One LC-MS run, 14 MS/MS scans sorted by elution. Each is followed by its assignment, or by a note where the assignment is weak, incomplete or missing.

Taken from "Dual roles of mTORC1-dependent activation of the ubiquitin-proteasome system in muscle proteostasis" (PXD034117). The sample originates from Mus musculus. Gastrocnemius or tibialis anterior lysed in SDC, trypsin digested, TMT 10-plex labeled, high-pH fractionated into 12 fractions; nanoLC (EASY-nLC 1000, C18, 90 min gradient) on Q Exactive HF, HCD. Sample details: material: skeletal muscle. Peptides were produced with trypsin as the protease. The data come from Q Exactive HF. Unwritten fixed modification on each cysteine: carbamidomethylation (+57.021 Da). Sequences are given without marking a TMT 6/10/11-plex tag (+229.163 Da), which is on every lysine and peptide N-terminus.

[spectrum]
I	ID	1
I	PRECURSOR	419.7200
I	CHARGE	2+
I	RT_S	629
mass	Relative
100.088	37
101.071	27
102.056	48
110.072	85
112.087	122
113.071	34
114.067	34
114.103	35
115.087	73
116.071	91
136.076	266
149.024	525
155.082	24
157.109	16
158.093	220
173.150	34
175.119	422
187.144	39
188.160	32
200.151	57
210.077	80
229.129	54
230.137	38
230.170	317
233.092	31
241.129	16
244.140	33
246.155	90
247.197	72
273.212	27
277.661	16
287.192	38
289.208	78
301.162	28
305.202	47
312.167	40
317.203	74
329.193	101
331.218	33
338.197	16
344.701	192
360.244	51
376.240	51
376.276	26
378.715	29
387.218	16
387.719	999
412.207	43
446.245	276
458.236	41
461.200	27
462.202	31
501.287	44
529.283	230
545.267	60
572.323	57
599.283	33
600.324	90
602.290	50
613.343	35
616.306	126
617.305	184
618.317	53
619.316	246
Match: unidentified

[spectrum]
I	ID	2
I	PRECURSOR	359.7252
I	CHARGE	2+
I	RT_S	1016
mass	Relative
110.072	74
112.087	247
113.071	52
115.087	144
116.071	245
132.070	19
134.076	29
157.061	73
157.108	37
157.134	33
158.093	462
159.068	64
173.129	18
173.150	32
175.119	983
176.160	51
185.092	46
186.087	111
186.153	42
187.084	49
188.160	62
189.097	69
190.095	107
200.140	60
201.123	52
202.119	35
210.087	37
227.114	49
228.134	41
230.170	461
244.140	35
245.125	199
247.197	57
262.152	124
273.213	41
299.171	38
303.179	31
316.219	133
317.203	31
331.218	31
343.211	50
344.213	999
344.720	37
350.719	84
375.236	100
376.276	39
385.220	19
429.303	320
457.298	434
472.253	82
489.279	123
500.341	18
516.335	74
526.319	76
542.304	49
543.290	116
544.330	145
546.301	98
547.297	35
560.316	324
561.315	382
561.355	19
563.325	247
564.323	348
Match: unidentified

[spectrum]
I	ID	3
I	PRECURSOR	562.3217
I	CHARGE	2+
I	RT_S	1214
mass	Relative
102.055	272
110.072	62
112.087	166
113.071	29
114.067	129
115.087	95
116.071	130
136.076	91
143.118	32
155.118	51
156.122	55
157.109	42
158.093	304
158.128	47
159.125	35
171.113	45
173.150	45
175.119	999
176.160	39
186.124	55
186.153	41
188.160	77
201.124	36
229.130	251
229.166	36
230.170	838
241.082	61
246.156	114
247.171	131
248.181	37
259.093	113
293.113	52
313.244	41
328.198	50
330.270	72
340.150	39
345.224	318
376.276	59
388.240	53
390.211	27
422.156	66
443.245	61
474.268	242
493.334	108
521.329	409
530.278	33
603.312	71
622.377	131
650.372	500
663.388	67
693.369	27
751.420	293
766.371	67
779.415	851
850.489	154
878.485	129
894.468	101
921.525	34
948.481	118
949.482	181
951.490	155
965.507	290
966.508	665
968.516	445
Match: not identified

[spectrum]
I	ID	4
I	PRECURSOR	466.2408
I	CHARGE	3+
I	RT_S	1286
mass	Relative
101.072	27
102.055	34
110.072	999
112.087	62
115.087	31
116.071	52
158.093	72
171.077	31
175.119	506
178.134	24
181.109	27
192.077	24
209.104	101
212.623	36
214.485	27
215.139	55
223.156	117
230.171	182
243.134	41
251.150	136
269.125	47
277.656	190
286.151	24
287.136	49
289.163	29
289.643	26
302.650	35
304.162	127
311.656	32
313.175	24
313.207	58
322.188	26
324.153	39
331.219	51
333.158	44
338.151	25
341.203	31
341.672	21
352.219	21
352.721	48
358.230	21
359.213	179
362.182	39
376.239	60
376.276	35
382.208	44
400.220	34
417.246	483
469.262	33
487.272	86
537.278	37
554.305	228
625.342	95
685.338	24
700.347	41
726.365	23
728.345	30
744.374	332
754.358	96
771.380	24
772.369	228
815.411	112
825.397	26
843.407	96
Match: no confident match

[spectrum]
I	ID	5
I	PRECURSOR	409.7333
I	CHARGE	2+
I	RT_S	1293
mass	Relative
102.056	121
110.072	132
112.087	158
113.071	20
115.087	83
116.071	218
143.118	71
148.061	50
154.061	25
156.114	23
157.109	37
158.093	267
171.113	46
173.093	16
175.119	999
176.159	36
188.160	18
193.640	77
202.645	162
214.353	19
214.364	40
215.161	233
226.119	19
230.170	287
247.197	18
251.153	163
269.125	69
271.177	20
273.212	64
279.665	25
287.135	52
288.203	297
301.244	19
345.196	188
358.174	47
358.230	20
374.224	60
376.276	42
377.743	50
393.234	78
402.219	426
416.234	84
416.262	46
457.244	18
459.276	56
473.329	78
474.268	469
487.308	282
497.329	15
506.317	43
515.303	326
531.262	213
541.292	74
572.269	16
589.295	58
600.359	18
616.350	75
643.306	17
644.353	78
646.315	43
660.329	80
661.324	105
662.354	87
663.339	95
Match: unassigned

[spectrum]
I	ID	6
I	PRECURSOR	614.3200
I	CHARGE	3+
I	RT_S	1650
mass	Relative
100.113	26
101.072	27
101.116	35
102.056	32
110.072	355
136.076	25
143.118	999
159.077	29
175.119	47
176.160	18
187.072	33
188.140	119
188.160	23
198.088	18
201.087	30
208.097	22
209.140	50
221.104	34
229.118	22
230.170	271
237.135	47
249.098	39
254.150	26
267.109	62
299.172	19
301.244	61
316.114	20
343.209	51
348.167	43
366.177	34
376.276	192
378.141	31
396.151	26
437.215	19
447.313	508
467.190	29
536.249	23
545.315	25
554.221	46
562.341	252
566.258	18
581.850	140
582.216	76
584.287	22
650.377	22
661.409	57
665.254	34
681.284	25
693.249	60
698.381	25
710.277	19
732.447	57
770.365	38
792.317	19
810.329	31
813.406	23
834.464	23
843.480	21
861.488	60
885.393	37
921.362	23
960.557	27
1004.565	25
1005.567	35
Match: no peptide assigned

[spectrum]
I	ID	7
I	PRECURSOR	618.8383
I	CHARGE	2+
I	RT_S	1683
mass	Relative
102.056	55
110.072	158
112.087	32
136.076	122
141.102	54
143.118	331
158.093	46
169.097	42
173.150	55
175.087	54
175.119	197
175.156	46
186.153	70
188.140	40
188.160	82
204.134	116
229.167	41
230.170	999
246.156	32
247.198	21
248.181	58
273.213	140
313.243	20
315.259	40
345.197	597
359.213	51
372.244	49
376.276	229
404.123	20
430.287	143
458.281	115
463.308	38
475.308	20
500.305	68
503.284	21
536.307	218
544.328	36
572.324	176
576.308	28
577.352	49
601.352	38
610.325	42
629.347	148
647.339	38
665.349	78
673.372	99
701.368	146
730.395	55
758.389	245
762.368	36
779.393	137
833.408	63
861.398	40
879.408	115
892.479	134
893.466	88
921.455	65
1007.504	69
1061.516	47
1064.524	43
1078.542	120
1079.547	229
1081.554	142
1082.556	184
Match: no peptide assigned

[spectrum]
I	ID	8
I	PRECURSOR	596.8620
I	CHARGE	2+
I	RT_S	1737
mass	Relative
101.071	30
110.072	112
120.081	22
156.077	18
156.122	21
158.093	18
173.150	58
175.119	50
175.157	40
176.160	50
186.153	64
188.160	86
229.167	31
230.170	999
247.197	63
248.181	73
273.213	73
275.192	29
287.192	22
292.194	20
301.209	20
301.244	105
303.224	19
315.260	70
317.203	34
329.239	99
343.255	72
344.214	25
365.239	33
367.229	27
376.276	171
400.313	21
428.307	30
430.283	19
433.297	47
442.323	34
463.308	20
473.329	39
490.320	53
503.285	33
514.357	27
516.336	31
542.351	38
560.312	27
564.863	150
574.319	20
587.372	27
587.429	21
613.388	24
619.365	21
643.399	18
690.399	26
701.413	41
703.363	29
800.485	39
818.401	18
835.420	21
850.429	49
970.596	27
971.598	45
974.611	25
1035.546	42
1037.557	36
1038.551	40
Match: VVNAM[+15.9949]GK (moderate, 80%); alternatively other (very weak, 20%)
Annotation: 230.170 whole tag, 301.244 a1, 329.239 b1, 376.276 y1, 400.313 a2, 428.307 b2, 433.297 y2, 514.357 a3, 516.336 y3-CH4SO, 542.351 b3, 564.863 precursor-CH4SO 2+, 587.372 y4-CH4SO, 613.388 b4, 701.413 y5-CH4SO, 800.485 y6-CH4SO

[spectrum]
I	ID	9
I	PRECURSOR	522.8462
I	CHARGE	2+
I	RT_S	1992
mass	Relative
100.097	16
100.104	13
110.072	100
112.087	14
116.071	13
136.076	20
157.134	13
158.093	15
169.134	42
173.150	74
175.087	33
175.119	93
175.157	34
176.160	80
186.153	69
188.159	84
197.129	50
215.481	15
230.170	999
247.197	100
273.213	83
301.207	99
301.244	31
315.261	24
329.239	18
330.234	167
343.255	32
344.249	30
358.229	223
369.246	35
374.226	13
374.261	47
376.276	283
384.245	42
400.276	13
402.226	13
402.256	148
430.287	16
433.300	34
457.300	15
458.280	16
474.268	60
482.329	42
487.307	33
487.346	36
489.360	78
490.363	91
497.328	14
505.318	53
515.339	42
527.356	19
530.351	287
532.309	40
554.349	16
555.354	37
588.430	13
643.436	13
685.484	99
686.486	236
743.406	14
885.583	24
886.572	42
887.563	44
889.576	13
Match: none found

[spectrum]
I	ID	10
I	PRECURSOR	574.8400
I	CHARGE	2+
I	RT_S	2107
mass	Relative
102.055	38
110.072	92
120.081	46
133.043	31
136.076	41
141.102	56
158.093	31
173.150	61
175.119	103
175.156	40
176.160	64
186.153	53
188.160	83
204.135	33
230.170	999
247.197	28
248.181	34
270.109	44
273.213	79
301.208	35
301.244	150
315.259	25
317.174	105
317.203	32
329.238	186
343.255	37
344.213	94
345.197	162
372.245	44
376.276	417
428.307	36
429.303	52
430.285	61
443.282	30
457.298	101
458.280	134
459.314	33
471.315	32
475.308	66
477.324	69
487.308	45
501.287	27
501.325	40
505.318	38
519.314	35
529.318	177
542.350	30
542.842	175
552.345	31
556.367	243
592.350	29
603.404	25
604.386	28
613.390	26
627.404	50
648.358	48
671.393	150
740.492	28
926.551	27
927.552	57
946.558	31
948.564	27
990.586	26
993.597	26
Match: unassigned

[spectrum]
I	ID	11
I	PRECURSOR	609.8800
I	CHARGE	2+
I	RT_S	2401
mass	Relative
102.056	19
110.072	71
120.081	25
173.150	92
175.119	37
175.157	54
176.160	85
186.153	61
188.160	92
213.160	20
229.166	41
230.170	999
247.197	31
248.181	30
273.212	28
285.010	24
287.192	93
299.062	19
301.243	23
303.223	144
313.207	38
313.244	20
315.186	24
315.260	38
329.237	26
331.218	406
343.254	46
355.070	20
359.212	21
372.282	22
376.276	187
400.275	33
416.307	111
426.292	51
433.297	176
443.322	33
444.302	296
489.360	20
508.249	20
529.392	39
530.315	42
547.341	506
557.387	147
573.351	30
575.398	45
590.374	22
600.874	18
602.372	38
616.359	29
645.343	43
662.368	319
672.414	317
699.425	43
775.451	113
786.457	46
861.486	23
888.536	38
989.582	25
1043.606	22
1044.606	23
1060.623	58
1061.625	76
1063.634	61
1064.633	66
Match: ITLMSIRR (very weak, 35%); alternatively other (moderate, 65%)
Annotation: 175.119 y1, 230.170 whole tag, 313.207 y2-H2O, 315.260 a1, 331.218 y2, 343.254 b1, 416.307 a2, 426.292 b2-H2O, 444.302 b2, 529.392 a3, 557.387 b3, 600.874 precursor-H2O 2+, 645.343 y5-NH3, 662.368 y5, 775.451 b5, 888.536 b6

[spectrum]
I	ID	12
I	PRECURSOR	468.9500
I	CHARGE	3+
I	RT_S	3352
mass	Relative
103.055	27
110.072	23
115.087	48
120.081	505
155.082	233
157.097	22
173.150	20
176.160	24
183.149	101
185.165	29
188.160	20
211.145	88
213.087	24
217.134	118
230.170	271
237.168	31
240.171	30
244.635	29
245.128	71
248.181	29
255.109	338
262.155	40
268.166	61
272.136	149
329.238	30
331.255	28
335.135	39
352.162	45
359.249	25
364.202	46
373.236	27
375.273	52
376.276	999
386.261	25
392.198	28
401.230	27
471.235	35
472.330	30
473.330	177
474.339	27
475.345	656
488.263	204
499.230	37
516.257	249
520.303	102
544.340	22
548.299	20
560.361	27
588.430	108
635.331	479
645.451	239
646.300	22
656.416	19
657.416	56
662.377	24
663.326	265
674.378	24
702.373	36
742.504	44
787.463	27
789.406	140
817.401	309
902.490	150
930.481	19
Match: VVCNDIVK (moderate, 65%); alternatively other (very weak, 35%)
Annotation: 230.170 whole tag, 329.238 b1, 359.249 y1-NH3, 376.276 y1, 475.345 y2, 588.430 y3, 702.373 b4, 789.406 a5, 817.401 b5, 902.490 a6, 930.481 b6

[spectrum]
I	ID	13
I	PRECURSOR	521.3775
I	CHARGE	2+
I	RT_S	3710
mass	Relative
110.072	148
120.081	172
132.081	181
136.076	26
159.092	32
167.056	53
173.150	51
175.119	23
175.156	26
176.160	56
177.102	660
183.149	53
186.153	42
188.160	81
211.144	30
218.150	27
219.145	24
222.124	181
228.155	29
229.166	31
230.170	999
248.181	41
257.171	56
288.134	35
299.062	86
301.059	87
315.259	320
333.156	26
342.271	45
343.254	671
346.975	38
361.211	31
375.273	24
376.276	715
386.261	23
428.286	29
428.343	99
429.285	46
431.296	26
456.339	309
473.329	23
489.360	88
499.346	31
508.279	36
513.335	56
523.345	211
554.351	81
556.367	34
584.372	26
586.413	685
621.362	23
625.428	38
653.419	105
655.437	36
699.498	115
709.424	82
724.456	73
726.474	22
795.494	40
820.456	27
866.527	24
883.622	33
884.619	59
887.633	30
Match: no peptide assigned

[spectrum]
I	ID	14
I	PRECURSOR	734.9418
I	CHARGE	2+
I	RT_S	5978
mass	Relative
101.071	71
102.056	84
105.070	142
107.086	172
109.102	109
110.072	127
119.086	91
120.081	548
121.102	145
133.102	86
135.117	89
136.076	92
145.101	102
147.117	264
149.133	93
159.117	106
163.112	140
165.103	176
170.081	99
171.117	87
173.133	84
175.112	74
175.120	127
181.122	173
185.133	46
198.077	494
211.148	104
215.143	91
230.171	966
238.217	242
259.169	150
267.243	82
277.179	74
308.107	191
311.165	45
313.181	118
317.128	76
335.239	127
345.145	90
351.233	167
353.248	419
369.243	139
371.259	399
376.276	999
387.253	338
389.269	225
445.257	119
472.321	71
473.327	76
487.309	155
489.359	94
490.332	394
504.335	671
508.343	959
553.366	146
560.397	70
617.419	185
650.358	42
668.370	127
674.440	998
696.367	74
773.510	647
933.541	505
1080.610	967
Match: unidentified